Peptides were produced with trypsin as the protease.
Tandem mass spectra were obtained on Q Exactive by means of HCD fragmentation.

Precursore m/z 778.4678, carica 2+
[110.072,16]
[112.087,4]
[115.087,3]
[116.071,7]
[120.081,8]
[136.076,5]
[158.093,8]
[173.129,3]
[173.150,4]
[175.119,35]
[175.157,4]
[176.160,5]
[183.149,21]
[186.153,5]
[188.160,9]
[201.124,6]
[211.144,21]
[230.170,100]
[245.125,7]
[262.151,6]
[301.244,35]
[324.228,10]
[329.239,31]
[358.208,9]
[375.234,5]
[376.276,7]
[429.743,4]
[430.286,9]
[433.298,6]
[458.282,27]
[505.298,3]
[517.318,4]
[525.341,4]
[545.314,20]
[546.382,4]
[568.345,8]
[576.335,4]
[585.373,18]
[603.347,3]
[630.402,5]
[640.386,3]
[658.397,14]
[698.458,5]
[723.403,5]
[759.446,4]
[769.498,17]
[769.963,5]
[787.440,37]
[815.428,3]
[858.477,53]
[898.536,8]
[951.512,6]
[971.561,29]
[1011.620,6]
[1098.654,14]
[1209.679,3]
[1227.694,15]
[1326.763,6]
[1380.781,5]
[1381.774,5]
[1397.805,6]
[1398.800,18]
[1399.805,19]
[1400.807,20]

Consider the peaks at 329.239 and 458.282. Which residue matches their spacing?
They sit 129.043 apart, and that matches glutamate (E) (residue mass 129.043).

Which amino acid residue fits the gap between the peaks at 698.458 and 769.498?
The spacing comes out at 71.040. That corresponds to alanine (A), residue mass 71.037.

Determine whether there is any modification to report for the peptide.
Yes, this peptide carries a TMT 6/10/11-plex tag on the N-terminus.

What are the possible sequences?
#1 [+229.1629]-VESLEALPILSR: 0.99

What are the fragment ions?
ion	m/z
y1	175.12
y2	262.15
y3	375.23
y5	585.37
y6	698.46
y7	769.50
y8	898.54
y9	1011.62
y10	1098.65
y11	1227.69
b1	329.24
b2	458.28
b3	545.31
b4	658.40
b5	787.44
b6	858.48
b7	971.56
y1-NH3	158.09
y2-NH3	245.13
y3-NH3	358.21
y5-NH3	568.35
y11-H2O	1209.68
b4-H2O	640.39
a1	301.24
a2	430.29
a3	517.32
a4	630.40
a5	759.45
internal SL-CO	173.13
internal LP-CO	183.15
internal SL	201.12
internal LP	211.14
internal LPI	324.23
R-NH3 immonium	112.09
cleaved tag	230.17

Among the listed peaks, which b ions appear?
b1, b2, b3, b4, b5, b6 and b7.

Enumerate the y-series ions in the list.
y1, y2, y3, y5, y6, y7, y8, y9, y10 and y11.